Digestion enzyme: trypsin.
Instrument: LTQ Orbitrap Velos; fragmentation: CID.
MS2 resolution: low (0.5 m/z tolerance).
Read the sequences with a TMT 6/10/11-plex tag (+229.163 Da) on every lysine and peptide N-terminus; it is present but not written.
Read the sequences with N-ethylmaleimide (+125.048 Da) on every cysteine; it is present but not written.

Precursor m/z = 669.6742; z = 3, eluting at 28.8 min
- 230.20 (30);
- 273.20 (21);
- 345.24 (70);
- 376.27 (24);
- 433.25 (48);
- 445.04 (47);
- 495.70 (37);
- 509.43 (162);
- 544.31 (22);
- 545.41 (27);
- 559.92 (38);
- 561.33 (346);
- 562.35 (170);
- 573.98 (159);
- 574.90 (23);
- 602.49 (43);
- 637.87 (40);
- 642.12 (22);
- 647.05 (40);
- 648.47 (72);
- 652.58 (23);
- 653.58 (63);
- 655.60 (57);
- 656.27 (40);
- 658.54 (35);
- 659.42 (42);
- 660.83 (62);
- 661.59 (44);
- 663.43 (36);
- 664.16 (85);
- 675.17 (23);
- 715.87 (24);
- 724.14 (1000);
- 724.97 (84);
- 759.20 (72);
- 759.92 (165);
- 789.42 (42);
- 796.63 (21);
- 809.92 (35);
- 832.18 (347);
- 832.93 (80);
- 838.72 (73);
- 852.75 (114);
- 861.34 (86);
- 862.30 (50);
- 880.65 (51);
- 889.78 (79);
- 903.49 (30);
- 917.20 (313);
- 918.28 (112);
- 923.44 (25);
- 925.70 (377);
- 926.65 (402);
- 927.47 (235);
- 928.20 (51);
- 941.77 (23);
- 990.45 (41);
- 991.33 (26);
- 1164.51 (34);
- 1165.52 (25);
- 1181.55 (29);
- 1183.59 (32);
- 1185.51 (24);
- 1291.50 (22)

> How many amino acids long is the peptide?
The peptide is 12 residues long.

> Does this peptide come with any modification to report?
None.

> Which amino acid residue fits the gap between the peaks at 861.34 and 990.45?
It works out to 129.11, which fits glutamate (E) (residue mass 129.04).

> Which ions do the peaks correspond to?
561.33 y4 | 861.34 y7 +GQD | 990.45 y8 +E | 495.70 y8^2 | 832.18 y11^2 +WKE | 345.24 b1 +D | 509.43 b4^2 +WKE | 573.98 b5^2 +E | 602.49 b6^2 +G | 724.14 b8^2 +QD | 852.75 b10^2 +AW | 917.20 b11^2 +E | 544.31 y4-NH3 | 562.35 y4 M+1 | 862.30 y7 M+1 | 991.33 y8 M+1

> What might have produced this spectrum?
DWKEEGQDAWER
Reliability: confident

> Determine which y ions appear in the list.
y4, y7, y8 and y11.

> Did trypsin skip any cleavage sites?
Count: 1. Location: after K3.